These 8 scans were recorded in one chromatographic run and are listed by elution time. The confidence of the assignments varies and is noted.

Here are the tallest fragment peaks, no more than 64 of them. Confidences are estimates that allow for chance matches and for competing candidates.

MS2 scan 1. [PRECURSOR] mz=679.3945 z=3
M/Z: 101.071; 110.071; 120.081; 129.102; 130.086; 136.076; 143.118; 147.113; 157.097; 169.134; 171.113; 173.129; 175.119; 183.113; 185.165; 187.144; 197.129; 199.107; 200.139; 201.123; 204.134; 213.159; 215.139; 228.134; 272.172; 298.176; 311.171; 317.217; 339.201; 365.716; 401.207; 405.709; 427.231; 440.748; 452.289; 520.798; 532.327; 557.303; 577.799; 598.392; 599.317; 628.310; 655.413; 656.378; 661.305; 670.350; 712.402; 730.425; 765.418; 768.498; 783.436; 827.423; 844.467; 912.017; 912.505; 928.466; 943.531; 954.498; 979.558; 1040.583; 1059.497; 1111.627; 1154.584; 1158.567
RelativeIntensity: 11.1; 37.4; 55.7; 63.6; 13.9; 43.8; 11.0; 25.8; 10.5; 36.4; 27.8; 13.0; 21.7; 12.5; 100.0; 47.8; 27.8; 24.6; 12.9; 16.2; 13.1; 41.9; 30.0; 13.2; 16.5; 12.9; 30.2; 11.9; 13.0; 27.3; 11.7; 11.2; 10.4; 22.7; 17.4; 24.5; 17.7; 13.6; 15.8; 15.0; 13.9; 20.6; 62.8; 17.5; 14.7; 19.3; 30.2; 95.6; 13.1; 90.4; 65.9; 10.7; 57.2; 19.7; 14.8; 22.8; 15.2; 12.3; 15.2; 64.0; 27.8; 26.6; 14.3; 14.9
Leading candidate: VLPSK[+114.0429]TAIAPVNPTFLPR as its M+1 isotope
Est. probability: 99%
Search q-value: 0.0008
Interpreted peaks:
imm(F): 120.081
y1: 175.119
a2: 185.165
b2: 213.159
y2: 272.172
int LPS: 298.176
int PVN: 311.171
y6²⁺: 365.716
int PSK[+114.0429]: 427.231
y9²⁺: 520.798
y4: 532.327
int PSK[+114.0429]TA: 599.317
int PSK[+114.0429]TAI: 712.402
y6: 730.425
y7: 844.467
y16²⁺: 912.017
y8: 943.531
y9: 1040.583
y10: 1111.627

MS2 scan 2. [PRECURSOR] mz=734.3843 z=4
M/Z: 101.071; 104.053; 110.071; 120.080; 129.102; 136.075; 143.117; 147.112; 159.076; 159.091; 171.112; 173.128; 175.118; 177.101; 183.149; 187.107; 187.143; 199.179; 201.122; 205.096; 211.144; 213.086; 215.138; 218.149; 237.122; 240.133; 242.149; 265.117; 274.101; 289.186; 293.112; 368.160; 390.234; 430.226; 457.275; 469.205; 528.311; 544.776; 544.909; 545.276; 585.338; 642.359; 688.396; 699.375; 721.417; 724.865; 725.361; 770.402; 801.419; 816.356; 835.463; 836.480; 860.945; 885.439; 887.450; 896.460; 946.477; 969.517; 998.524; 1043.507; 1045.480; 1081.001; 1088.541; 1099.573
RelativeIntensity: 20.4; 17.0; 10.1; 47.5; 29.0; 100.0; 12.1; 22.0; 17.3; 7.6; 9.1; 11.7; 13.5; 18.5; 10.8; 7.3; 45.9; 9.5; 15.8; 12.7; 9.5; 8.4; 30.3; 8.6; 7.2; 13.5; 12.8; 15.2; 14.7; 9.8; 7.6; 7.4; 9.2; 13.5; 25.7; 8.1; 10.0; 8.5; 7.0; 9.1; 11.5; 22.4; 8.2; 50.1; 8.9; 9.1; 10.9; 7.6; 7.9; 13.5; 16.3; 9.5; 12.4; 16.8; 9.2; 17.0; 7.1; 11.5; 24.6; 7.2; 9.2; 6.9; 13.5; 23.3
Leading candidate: EYLK[+114.0429]DPSKFAVASVAAVSADAGGGAPAAAK as its M+1 isotope
Est. probability: 50%
Alternative assignments: EYLKDPSK[+114.0429]FAVASVAAVSADAGGGAPAAAK as its M+1 isotope, probability 40%
The peaks do not settle the modification site.
Interpreted peaks for the leading candidate:
imm(F): 120.080
y1-H2O: 129.102
imm(Y): 136.075
int AV-CO: 143.117
y1: 147.112
int AS: 159.076
int AV: 171.112
int SV: 187.107
y2-NH3: 201.122
int DP: 213.086
y2: 218.149
int APA: 240.133
int AVA: 242.149
a2: 265.117
int SAD: 274.101
y3: 289.186
b2: 293.112
y5: 457.275
y6: 528.311
y7: 585.338
y8: 642.359
y9: 699.375
b15²⁺: 860.945
y11: 885.439
b16-H2O²⁺: 887.450
b16²⁺: 896.460
y13: 1043.507

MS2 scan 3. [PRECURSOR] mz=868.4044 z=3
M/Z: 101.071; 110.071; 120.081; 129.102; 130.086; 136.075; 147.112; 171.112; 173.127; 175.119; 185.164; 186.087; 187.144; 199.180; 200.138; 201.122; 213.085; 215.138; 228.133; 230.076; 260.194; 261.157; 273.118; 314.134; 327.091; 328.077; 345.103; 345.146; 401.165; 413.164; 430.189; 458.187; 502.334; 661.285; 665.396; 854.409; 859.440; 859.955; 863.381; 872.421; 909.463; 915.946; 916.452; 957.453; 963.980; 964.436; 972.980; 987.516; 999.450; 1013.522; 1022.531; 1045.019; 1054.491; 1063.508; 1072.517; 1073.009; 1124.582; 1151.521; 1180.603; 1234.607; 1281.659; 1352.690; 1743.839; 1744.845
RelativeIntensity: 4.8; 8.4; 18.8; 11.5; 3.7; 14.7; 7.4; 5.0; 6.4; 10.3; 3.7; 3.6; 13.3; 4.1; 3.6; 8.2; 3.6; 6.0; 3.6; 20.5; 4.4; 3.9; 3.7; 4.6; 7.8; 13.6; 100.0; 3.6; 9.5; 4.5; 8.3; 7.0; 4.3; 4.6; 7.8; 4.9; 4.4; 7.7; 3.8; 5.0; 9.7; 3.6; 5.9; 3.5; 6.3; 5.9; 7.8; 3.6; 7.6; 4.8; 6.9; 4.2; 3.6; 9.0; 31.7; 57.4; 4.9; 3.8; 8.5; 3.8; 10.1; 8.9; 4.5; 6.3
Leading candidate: DNDLPTDSPYMATGTLEDYK[+114.0429]LK as its M+2 isotope
Est. probability: 99%
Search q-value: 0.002
Interpreted peaks:
y1-H2O: 129.102
y1-NH3: 130.086
imm(Y): 136.075
y1: 147.112
int TL-CO: 187.144
int TL: 215.138
b2: 230.076
y2: 260.194
int PTD: 314.134
b3-H2O: 327.091
b3-NH3: 328.077
b3: 345.103
int PTDS: 401.165
a4: 430.189
b4: 458.187
y3: 502.334
y4: 665.396
y14²⁺: 872.421
y6: 909.463
y15²⁺: 915.946
y15²⁺ iso1: 916.452
y16-H2O²⁺: 964.436
y7: 1022.531
y18-H2O²⁺: 1063.508
y18²⁺: 1072.517
y18²⁺ iso1: 1073.009
y9: 1180.603
y21-H2O²⁺: 1234.607
y10: 1281.659
y11: 1352.690
y14: 1743.839
y14 iso1: 1744.845

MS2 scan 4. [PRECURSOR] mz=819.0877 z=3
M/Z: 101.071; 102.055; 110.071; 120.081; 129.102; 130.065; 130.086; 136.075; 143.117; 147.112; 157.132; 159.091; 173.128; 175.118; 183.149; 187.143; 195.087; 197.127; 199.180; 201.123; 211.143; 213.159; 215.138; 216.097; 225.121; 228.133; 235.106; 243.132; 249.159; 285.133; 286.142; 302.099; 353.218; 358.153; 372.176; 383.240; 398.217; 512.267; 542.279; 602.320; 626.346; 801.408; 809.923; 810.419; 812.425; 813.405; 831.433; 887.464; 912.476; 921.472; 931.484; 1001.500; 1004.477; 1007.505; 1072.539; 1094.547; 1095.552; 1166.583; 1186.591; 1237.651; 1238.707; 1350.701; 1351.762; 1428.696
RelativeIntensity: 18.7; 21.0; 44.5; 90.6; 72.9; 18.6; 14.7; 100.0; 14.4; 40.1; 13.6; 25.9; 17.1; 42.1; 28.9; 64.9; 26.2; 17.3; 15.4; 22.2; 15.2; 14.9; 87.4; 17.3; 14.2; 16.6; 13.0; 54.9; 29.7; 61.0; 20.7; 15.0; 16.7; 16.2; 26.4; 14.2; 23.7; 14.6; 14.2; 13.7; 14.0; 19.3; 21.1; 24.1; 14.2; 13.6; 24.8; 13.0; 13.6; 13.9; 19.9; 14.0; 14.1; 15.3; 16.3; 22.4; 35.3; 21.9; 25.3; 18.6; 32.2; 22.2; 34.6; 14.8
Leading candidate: LEELEAELVEINANNDK[+114.0429]LQR as its M+1 isotope
Est. probability: 90%
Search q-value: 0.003
Interpreted peaks:
imm(Q): 101.071
imm(E): 102.055
y1: 175.118
a2: 215.138
b2-H2O: 225.121
b2: 243.132
b3: 372.176
y13-NH3²⁺: 812.425
y6: 887.464
y15-NH3²⁺: 912.476
y7: 1001.500
y8: 1072.539
y9: 1186.591
y11: 1428.696

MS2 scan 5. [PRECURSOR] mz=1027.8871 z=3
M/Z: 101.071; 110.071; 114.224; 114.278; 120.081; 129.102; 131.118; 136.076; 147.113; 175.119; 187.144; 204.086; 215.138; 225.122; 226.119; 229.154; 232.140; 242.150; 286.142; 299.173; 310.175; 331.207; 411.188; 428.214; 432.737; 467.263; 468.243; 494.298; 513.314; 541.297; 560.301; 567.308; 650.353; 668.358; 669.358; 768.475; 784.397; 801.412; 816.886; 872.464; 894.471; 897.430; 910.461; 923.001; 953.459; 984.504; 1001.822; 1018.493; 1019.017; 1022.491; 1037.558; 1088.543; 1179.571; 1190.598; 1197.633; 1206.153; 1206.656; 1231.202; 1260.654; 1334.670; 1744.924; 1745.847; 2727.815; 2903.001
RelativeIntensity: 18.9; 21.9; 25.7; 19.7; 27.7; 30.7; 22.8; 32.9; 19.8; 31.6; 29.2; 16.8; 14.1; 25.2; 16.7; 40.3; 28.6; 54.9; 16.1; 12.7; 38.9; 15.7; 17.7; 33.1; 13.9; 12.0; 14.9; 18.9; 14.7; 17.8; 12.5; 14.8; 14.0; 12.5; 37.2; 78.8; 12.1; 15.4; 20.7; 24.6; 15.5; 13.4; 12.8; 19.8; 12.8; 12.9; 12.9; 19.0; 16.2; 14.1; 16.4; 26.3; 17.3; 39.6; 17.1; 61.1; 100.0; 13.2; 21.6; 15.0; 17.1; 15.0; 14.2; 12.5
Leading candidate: LQGEIQPQLEVTPITK[+114.0429]YGSDPQLVVGR as its M+2 isotope
Est. probability: 99%
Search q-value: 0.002
Interpreted peaks:
imm(Q): 101.071
imm(Y): 136.076
y1: 175.119
b2-NH3: 225.122
y2: 232.140
b2: 242.150
b3: 299.173
y3: 331.207
b4-NH3: 411.188
b4: 428.214
int IQPQ: 467.263
int EIQP: 468.243
b5: 541.297
int PQLEVT: 668.358
b6: 669.358
y7: 768.475
y15²⁺: 872.464
b8: 894.471
y16²⁺: 923.001
y11: 1190.598
y21-NH3²⁺: 1197.633
y21²⁺: 1206.153
y21²⁺ iso1: 1206.656
b22-NH3²⁺: 1260.654

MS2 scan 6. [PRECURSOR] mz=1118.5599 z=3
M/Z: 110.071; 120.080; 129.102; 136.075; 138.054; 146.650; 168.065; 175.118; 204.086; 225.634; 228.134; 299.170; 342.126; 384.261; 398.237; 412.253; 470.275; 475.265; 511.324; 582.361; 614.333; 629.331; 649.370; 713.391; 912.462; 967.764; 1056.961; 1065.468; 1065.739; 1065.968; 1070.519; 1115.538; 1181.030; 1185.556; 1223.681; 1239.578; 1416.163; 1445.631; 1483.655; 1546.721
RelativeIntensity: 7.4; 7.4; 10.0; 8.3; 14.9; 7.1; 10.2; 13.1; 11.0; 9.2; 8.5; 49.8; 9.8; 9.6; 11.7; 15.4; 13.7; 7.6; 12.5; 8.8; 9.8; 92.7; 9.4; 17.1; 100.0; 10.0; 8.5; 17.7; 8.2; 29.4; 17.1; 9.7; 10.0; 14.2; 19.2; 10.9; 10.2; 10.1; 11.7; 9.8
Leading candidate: INALVATAQK[+114.0429]VPEDGWTMQDGTPWPGNSVR as its M+1 isotope
Est. probability: 85%
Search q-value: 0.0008
Interpreted peaks:
y1: 175.118
b2: 228.134
b3: 299.170
int PED: 342.126
a4: 384.261
int NALV: 398.237
b4: 412.253
y4: 475.265
b5: 511.324
b6: 582.361
y6: 629.331
y8: 912.462
y19-NH3²⁺: 1056.961
y19²⁺: 1065.468
y19²⁺ iso1: 1065.968
y10: 1070.519
y11: 1185.556

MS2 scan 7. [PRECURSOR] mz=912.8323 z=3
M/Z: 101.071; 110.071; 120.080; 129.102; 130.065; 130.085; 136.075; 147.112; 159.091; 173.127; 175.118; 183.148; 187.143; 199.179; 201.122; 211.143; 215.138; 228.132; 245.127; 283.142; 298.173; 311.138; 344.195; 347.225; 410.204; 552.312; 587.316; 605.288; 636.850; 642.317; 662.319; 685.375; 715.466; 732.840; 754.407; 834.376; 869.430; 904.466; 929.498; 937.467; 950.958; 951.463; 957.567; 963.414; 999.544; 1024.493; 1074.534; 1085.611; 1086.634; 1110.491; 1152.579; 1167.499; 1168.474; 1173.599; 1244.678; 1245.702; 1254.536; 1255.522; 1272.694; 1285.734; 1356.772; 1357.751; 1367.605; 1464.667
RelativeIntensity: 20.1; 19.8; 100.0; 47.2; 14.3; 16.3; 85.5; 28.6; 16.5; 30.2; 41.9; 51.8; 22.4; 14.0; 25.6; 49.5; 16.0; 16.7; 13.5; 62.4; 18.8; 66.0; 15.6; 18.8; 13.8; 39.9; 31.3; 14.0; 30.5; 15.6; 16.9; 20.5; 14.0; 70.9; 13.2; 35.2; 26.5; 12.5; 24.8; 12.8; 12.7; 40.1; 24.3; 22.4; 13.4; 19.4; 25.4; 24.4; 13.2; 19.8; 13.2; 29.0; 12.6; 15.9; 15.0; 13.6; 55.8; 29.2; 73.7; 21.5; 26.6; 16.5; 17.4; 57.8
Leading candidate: FYVQTVGDQK[+114.0429]VASIQNQLAALSLK as its M+1 isotope
Est. probability: 90%
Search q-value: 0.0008
Interpreted peaks:
imm(Q): 101.071
imm(F): 120.080
y1-H2O: 129.102
y1-NH3: 130.085
imm(Y): 136.075
y1: 147.112
a2: 283.142
b2: 311.138
y3: 347.225
b3: 410.204
y7: 715.466
y9: 957.567
y18²⁺: 999.544
y10: 1085.611
y12: 1285.734
y13: 1356.772

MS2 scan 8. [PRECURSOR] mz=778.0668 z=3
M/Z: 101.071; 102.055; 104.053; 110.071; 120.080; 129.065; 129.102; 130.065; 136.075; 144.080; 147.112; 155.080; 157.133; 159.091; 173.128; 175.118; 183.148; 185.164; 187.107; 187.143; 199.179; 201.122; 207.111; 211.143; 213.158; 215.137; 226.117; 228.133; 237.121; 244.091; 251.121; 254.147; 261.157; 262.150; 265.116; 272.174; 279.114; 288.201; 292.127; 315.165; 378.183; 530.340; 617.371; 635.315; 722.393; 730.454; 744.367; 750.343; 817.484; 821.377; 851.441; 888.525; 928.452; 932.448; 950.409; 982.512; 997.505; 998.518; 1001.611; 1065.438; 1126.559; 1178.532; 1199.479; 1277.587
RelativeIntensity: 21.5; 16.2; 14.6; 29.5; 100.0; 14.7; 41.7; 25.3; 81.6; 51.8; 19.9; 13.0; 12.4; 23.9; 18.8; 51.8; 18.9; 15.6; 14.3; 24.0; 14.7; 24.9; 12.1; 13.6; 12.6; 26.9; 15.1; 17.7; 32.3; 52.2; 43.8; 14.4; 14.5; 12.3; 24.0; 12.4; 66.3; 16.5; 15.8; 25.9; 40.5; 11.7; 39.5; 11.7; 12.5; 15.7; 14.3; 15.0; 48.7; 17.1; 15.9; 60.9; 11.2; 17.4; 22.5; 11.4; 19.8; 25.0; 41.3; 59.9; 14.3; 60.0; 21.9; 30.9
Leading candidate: AGDVDGASDVDGASILASLSK[+114.0429]LR as its M+1 isotope
Est. probability: 90%
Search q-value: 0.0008
Interpreted peaks:
a2: 101.071
b2: 129.065
y1: 175.118
b3: 244.091
y2: 288.201
y3: 530.340
y4: 617.371
y5: 730.454
y6: 817.484
y7: 888.525
y8: 1001.611
b14-H2O: 1199.479

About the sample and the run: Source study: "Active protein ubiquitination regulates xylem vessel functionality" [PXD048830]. The sample was taken from Arabidopsis thaliana. Urea lysis, filter-aided trypsin digestion, K-ε-GG immunoaffinity enrichment of ubiquitinated peptides, label-free; EASY-nLC 1200 C18 115 min gradient, Q Exactive Plus, data-dependent TOP15. Recorded for this sample: material: seedling; treatment: dexamethasone (DEX); dose: 10 uM; time: 6 h; medium: Murashige and Skoog medium; extract: ubiquitin remnant (K-ε-GG) peptide immunoprecipitation. The proteins had been digested by trypsin. Instrument and fragmentation method: Q Exactive Plus, HCD.